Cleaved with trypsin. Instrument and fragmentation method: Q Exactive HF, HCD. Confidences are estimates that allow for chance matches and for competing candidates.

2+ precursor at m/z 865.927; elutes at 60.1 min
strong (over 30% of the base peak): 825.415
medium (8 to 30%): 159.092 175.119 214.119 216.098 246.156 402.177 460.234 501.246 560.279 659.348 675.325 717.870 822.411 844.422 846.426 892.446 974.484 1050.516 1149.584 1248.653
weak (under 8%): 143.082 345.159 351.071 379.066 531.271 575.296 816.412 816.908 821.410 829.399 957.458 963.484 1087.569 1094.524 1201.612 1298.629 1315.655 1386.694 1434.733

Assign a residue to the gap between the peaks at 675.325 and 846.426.
A difference of 171.101 is observed; it matches lysine (K) with carbamylation, residue mass 171.101.

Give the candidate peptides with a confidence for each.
{"AAAMANNLQK[Carbamyl]GSAGPMR": 0.90}

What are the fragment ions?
{"y7": 675.325, "internal GSA": 216.098, "b3": 214.119, "y9": 974.484, "y1": 175.119, "y4": 460.234, "y8": 846.426, "y9-NH3": 957.458, "y12": 1315.655, "y10": 1087.569, "y8-NH3": 829.399, "y13": 1386.694, "y5": 531.271, "y11": 1201.612, "y12-NH3": 1298.629, "b2": 143.082, "b4": 345.159}